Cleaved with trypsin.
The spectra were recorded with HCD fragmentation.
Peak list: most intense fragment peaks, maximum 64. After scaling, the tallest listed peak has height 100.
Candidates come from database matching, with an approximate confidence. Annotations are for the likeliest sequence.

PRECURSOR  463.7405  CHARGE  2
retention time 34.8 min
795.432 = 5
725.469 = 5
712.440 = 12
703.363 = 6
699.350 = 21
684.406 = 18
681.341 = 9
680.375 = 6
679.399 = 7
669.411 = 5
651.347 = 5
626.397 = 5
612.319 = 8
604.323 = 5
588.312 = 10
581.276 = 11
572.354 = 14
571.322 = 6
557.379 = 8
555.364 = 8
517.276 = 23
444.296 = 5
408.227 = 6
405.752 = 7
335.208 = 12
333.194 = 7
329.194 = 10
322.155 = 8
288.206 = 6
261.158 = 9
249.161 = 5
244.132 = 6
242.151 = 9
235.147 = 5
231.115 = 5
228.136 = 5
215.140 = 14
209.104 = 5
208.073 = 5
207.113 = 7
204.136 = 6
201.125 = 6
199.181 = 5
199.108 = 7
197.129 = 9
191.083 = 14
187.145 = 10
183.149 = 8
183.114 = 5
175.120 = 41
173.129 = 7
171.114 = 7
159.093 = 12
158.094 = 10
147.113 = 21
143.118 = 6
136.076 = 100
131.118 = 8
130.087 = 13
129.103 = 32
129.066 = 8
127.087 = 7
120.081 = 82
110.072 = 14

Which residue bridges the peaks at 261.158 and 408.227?
Observed difference: 147.069. Matching residue: phenylalanine (F). Residue mass: 147.068.

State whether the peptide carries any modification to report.
No, none to report.

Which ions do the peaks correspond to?
y1 147.113
y2 204.136
y3 261.158
y4 408.227
y6 612.319
y7 699.350
b2 129.066
b3 228.136
y1-H2O 129.103
y1-NH3 130.087
y3-NH3 244.132
y7-H2O 681.341
immonium F 120.081

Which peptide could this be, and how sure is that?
{"AGVSFGFGGK": "99%"}

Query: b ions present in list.
b2 and b3.